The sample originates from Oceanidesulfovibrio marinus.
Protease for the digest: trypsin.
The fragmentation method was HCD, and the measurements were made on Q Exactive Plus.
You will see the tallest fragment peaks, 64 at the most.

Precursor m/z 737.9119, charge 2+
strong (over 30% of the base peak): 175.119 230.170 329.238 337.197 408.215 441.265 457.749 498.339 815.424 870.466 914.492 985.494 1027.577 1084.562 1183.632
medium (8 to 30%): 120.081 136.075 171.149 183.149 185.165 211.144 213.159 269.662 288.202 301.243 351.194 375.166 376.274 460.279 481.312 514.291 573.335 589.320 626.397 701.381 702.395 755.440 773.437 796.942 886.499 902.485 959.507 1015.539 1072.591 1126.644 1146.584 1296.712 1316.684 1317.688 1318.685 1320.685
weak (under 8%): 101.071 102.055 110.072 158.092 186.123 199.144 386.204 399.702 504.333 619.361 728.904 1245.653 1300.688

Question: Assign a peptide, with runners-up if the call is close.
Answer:
- [TMT6plex]-VMELAEGLVER [near certain]

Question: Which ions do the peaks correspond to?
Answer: 102.055 is immonium E | 158.092 is y1-NH3 | 175.119 is y1 | 230.170 is cleaved tag | 301.243 is a1 | 329.238 is b1 | 386.204 is y3-NH3 | 460.279 is b2 | 573.335 is y5 | 589.320 is b3 | 728.904 is parent-H2O²⁺ | 773.437 is b5 | 886.499 is y8 | 902.485 is b6 | 959.507 is b7 | 1015.539 is y9 | 1072.591 is b8 | 1146.584 is y10
Likely interfering peptide: [TMT6plex]-PNPYNVLVVDDEQPILR/3 at m/z 737.41, with 288.202 is y2 | 441.265 is b2 | 498.339 is y4 | 626.397 is y5 | 701.381 is b4 | 755.440 is y6 | 815.424 is b5 | 870.466 is y7 | 914.492 is b6 | 985.494 is y8 | 1027.577 is b7 | 1084.562 is y9 | 1126.644 is b8 | 1183.632 is y10 | 1296.712 is y11